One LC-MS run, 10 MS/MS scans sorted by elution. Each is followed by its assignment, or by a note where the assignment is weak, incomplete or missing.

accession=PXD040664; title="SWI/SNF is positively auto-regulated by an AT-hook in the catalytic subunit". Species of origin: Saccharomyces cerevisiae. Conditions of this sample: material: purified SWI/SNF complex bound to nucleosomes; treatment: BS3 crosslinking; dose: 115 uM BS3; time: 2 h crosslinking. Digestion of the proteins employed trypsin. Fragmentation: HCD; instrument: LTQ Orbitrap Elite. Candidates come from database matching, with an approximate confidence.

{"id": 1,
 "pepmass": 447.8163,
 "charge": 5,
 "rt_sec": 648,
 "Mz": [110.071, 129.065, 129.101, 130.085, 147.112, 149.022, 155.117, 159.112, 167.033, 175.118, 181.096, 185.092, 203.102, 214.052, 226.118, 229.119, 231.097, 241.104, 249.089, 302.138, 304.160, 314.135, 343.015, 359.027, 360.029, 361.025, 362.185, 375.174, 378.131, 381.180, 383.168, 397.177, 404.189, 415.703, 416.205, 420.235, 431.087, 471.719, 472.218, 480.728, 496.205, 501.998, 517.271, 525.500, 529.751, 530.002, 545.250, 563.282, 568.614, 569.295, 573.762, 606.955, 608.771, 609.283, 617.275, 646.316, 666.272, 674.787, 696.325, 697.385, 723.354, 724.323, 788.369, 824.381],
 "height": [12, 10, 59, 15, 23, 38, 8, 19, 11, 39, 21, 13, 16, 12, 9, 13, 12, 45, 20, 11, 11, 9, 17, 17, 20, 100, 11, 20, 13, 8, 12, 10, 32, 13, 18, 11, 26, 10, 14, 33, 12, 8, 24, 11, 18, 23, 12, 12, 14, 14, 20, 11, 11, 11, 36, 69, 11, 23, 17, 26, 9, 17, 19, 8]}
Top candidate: TESVDKKVDSGEERNEQER 99%
Calculated mass: 2234.0411 Da; Backbone bonds with an ion: 13 of 18; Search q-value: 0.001; Stretches of unproven order: T1-E2, S3-V4, R14-Q17
Interpreted peaks:
- y1, 175.118
- a2, 203.102
- b2, 231.097
- y2, 304.160
- y6 2+, 416.205
- y7-H2O 2+, 471.719
- y7-NH3 2+, 472.218
- y7 2+, 480.728
- y8 2+, 545.250
- y14 3+, 568.614
- y9 2+, 573.762
- y15 3+, 606.955
- y10 2+, 617.275
- y11-NH3 2+, 666.272
- y11 2+, 674.787
- y12 2+, 724.323
- y13 2+, 788.369

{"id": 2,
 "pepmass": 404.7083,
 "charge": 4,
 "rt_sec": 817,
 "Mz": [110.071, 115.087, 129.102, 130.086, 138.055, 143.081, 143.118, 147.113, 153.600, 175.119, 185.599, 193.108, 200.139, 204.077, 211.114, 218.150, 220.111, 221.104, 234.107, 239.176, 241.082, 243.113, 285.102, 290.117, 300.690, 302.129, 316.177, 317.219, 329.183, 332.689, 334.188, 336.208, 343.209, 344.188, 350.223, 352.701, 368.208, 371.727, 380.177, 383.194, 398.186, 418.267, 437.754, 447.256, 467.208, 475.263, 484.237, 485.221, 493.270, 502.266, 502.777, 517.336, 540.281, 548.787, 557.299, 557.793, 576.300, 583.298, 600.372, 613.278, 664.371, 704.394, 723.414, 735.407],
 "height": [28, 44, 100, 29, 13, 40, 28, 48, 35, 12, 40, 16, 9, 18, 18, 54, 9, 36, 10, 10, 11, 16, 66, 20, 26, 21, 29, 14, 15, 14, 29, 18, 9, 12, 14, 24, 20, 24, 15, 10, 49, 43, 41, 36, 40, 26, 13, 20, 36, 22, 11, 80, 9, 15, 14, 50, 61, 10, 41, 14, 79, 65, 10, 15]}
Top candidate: HM[Oxidation]ISQEGIKETQAK 98%
Calculated mass: 1614.8036 Da; Backbone bonds with an ion: 10 of 13; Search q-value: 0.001; Stretches of unproven order: H1-M2, G7-I8, T11-Q12
Interpreted peaks:
- immonium H, 110.071
- y1-H2O, 129.102
- y1-NH3, 130.086
- y1, 147.113
- y2-H2O, 200.139
- y2, 218.150
- b2-CH4SO, 221.104
- b4-H2O 2+, 234.107
- b4 2+, 243.113
- b2, 285.102
- y3-NH3, 329.183
- b3-CH4SO, 334.188
- y6-NH3 2+, 344.188
- y6 2+, 352.701
- b3-H2O, 380.177
- b3, 398.186
- y8 2+, 437.754
- y4, 447.256
- b4-H2O, 467.208
- b4, 485.221
- y9-H2O 2+, 493.270
- y10-H2O 2+, 557.299
- y10-NH3 2+, 557.793
- y5, 576.300
- b5, 613.278
- y6, 704.394

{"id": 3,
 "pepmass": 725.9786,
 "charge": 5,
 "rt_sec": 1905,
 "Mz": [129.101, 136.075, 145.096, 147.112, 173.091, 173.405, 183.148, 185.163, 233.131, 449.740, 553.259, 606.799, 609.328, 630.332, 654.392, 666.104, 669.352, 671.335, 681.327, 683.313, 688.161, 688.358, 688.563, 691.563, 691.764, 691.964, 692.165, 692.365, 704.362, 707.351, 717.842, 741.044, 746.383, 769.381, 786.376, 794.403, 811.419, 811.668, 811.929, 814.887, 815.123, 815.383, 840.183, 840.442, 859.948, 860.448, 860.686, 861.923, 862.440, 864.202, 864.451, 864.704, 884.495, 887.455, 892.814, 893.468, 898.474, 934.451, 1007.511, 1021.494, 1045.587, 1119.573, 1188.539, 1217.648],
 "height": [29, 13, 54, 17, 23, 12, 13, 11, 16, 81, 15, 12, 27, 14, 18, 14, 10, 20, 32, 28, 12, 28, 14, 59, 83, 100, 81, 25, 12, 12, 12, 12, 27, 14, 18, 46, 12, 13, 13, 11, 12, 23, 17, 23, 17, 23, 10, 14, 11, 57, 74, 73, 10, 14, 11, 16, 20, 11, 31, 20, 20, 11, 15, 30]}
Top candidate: TAPNSNKTHTEQNNPPKPQKPVPLNVLQDQYK 90%
Calculated mass: 3624.8649 Da; Backbone bonds with an ion: 8 of 31; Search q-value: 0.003; Stretches of unproven order: T1-A2, N4-V22, P23-L24, L27-Q28, D29-Y31
Interpreted peaks:
- y1-H2O, 129.101
- immonium Y, 136.075
- a2, 145.096
- y1, 147.112
- b2, 173.091
- y4, 553.259
- y10 2+, 609.328
- y30 5+, 691.563
- y30 5+ isotope, 691.764
- y30 5+ 2nd isotope, 691.964
- y30 5+ 3rd isotope, 692.165
- y6, 794.403
- y7, 893.468
- y8, 1007.511
- y29 3+, 1119.573
- y10, 1217.648

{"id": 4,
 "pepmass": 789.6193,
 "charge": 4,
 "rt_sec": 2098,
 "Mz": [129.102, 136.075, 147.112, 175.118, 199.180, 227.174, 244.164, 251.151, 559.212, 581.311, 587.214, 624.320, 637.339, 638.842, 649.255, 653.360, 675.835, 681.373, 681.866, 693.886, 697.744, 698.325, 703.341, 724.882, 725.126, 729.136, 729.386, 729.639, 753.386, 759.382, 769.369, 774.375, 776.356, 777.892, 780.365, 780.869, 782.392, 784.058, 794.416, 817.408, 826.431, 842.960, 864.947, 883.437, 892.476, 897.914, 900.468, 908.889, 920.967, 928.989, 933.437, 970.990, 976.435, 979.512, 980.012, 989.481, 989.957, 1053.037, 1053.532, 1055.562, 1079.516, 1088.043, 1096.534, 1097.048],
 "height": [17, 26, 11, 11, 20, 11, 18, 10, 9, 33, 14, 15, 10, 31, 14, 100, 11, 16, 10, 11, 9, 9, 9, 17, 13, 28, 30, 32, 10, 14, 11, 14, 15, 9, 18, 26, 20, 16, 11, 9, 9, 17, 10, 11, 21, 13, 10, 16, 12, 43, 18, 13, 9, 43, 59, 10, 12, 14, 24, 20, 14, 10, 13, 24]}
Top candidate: MNNEVSTSTSM[Oxidation]TGDANLLEEGETSRPLKK 75% or M[Oxidation]NNEVSTSTSMTGDANLLEEGETSRPLKK 10%
The fragments leave the site open.
Interpreted peaks (first sequence):
- y1-H2O, 129.102
- y1, 147.112
- y11 2+, 637.339
- y12 2+, 693.886
- y15 2+, 842.960
- y16 2+, 900.468
- y17 2+, 928.989
- y18-NH3 2+, 970.990
- y18 2+, 979.512
- y18 2+ isotope, 980.012
- y19 2+, 1053.037
- y19 2+ isotope, 1053.532
- y20-NH3 2+, 1088.043
- y20 2+, 1096.534

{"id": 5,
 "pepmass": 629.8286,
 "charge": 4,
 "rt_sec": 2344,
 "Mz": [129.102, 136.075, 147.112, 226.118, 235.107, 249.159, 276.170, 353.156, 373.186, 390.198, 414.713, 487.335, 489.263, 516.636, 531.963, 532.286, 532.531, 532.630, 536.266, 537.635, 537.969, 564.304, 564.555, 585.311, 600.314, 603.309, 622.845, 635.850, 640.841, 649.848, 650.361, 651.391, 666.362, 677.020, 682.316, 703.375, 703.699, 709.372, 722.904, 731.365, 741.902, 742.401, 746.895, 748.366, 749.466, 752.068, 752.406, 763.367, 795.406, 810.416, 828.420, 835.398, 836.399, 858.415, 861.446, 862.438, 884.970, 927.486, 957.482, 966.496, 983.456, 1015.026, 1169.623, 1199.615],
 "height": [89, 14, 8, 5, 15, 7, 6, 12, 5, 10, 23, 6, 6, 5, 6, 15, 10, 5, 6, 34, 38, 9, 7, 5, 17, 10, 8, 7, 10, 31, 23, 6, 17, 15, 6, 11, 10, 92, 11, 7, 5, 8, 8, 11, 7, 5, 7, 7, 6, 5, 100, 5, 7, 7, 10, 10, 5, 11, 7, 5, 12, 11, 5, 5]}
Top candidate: DFKPPYIYSHVNKVPQNVAGDK 99%
Calculated mass: 2515.2860 Da; Backbone bonds with an ion: 16 of 21; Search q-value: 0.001; Stretches of unproven order: D1-F2, H10-V11, N12-K13, A19-D21
Interpreted peaks:
- y1-H2O, 129.102
- immonium Y, 136.075
- y1, 147.112
- int. PQ, 226.118
- a2, 235.107
- int. FK, 276.170
- b3-H2O, 373.186
- y4, 390.198
- y8 2+, 414.713
- y5, 489.263
- y20 4+, 564.304
- y20 4+ isotope, 564.555
- y6, 603.309
- y18 3+, 677.020
- y13 2+, 703.375
- y19 3+, 709.372
- y7, 731.365
- y14 2+, 746.895
- b6, 748.366
- y20 3+, 752.068
- y20 3+ isotope, 752.406
- b13 2+, 795.406
- y8-H2O, 810.416
- y8, 828.420
- b7, 861.446
- y16 2+, 884.970
- y9, 927.486
- y17 2+, 966.496
- y18 2+, 1015.026
- y11, 1169.623

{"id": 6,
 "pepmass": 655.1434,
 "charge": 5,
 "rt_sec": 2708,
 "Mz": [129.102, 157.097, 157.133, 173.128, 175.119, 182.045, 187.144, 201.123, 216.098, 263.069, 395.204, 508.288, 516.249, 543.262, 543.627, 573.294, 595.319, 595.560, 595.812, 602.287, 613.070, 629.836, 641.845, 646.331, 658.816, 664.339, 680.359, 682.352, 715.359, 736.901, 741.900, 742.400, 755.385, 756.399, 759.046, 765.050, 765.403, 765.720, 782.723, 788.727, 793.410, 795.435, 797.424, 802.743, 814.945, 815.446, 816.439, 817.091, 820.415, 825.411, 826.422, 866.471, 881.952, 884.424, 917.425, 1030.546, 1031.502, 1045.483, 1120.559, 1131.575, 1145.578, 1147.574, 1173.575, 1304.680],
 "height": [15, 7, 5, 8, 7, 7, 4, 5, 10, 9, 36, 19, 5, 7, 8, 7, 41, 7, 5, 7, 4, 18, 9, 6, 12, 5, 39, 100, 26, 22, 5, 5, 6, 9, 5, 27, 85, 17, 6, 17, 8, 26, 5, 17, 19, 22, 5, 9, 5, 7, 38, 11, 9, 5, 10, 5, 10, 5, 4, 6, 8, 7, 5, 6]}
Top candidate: SQKEEISDQKPIEHIKEGSEIAISSLGYR 99%
Calculated mass: 3270.6732 Da; Backbone bonds with an ion: 15 of 28; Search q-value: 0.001; Stretches of unproven order: S1-Q2, K3-I6, S7-D8, P11-H14, K16-E20, G27-Y28
Interpreted peaks:
- int. IS-CO, 173.128
- y1, 175.119
- int. IS, 201.123
- b2, 216.098
- y3, 395.204
- y4, 508.288
- y5, 595.319
- y6-H2O, 664.339
- y6, 682.352
- b6, 715.359
- b20 3+, 765.050
- y7, 795.435
- b21 3+, 802.743
- b14 2+, 825.411
- b22 3+, 826.422
- y8, 866.471
- b15 2+, 881.952
- b8, 917.425
- b9, 1045.483
- a10, 1145.578
- b10, 1173.575

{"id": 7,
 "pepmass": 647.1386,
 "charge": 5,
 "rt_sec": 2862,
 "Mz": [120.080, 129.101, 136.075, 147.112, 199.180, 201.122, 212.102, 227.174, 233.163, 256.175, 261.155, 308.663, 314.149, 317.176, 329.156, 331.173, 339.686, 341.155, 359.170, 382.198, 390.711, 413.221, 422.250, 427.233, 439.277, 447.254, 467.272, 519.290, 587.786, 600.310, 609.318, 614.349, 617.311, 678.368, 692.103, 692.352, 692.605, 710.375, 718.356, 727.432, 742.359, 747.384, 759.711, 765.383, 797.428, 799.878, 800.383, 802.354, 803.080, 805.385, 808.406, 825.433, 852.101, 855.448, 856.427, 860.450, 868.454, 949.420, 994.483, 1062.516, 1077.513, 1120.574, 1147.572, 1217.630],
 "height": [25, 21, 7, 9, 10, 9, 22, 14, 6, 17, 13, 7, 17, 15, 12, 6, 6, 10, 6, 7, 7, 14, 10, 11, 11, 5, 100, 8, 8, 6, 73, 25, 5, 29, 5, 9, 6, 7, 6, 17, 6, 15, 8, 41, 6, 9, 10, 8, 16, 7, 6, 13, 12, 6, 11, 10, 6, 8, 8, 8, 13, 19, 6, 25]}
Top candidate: RVPNPNFLGNC[Carbamidomethyl]NIKDFKPPYIYSHVNK 90%
Calculated mass: 3230.6448 Da; Backbone bonds with an ion: 11 of 26; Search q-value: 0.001; Stretches of unproven order: R1-V2, P3-N4, P5-N6, G9-I13, K14-K17, P19-I21, Y22-V25
Interpreted peaks:
- b2-NH3 2+, 120.080
- y1-H2O, 129.101
- immonium Y, 136.075
- y1, 147.112
- int. PN, 212.102
- b2, 256.175
- y2, 261.155
- b6-NH3 2+, 331.173
- b6 2+, 339.686
- int. PNF, 359.170
- b7 2+, 413.221
- a4, 439.277
- b4, 467.272
- int. KDFK, 519.290
- y10-H2O 2+, 600.310
- y10 2+, 609.318
- b6, 678.368
- y6, 747.384
- y19 3+, 765.383
- y20 3+, 803.080
- b7-NH3, 808.406
- b7, 825.433
- y21 3+, 852.101
- y14 2+, 868.454
- y9, 1120.574
- y19 2+, 1147.572
- y10, 1217.630

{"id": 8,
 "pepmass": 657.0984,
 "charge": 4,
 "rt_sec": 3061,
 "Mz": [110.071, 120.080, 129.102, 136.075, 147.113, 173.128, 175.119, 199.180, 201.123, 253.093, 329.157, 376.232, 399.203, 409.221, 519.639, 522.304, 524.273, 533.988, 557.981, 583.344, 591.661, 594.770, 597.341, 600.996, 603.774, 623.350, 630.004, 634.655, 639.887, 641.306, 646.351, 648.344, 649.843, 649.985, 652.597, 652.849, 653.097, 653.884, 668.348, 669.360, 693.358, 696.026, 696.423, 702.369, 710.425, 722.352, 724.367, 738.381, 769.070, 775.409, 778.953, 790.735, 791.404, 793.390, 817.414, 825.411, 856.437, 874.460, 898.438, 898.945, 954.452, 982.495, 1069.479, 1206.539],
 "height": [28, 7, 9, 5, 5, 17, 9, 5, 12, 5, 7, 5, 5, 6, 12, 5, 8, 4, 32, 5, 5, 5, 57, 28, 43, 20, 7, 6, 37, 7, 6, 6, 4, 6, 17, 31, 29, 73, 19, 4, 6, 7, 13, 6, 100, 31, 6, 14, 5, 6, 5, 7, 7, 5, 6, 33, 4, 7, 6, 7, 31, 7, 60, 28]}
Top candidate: VRLRPEQLSNIIHDESDTISFR 99%
Calculated mass: 2624.3671 Da; Backbone bonds with an ion: 13 of 21; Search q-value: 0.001; Stretches of unproven order: V1-R2, L3-E6, Q7-N10, S20-F21
Interpreted peaks:
- immonium H, 110.071
- b2-NH3 2+, 120.080
- int. LS-CO, 173.128
- y1, 175.119
- int. LS, 201.123
- int. HD, 253.093
- b6 2+, 376.232
- y3, 409.221
- b13 3+, 519.639
- y4, 522.304
- b14 3+, 557.981
- y10-H2O 2+, 594.770
- b10 2+, 597.341
- b15 3+, 600.996
- y10 2+, 603.774
- y5, 623.350
- b16 3+, 630.004
- p-H2O 4+, 652.597
- p-H2O 4+ isotope, 652.849
- p-H2O 4+ 2nd isotope, 653.097
- b11 2+, 653.884
- b17 3+, 668.348
- b12 2+, 710.425
- y6, 738.381
- b13 2+, 778.953
- y20 3+, 790.735
- y7, 825.411
- y8, 954.452
- y9, 1069.479
- y10, 1206.539

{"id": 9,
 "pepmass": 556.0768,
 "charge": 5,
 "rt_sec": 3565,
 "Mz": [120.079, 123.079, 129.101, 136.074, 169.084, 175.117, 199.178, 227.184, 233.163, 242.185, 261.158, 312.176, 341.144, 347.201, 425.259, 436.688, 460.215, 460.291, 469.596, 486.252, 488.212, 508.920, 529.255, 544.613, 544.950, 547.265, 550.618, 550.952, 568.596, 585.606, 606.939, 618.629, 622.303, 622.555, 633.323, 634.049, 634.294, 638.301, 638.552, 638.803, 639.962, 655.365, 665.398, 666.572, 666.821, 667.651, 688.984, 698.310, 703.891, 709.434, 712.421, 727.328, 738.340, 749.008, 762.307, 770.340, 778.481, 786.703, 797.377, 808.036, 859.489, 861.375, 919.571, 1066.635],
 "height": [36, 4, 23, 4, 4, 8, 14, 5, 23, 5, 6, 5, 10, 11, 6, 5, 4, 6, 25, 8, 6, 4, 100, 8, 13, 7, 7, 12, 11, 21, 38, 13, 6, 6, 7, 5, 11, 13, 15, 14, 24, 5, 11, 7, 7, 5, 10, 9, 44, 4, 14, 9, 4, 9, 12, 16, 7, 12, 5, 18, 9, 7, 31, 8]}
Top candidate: LIKIEDFVDDM[Oxidation]LRDYRFEDATR 99%
Calculated mass: 2775.3538 Da; Backbone bonds with an ion: 11 of 21; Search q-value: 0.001; Stretches of unproven order: L1-K3, D10-D14, Y15-R16, F17-D19, A20-T21
Interpreted peaks:
- immonium F, 120.079
- immonium Y, 136.074
- y1, 175.117
- a2, 199.178
- y3, 347.201
- int. KIED, 486.252
- y8 2+, 529.255
- y13 3+, 568.596
- y14 3+, 606.939
- y15 3+, 639.962
- y16 3+, 688.984
- b6, 712.421
- y17 3+, 727.328
- y6, 738.340
- y18 3+, 770.340
- y19 3+, 808.036
- b7, 859.489

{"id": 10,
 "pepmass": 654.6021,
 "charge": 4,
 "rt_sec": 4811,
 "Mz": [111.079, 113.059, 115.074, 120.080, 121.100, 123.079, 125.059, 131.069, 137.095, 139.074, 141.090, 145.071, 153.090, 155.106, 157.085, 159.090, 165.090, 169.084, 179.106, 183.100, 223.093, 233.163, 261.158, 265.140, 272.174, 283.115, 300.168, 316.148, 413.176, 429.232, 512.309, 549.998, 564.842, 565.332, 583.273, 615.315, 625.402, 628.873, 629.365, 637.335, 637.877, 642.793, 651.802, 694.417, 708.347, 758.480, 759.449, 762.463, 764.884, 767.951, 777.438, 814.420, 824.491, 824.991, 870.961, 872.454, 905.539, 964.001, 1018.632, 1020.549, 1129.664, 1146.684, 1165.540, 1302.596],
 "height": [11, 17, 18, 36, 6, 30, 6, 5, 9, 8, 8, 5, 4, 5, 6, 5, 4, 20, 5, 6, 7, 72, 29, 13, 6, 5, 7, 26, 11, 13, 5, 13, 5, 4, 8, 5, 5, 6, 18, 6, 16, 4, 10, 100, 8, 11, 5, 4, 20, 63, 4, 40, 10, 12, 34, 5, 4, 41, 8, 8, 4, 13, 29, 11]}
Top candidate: FISDLLWLVLIHPENFTC[Carbamidomethyl]NRK 90%
Calculated mass: 2614.3730 Da; Backbone bonds with an ion: 9 of 20; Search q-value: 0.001; Stretches of unproven order: F1-I2, S3-L5, P13-K21
Interpreted peaks:
- immonium F, 120.080
- immonium W, 159.090
- a2, 233.163
- b2, 261.158
- int. ISD, 316.148
- int. ISDL, 429.232
- y9 2+, 583.273
- y10-H2O 2+, 642.793
- y10 2+, 651.802
- y11 2+, 708.347
- y12 2+, 764.884
- y13 2+, 814.420
- y14 2+, 870.961
- y15 2+, 964.001
- y16 2+, 1020.549
- y9, 1165.540
- y10, 1302.596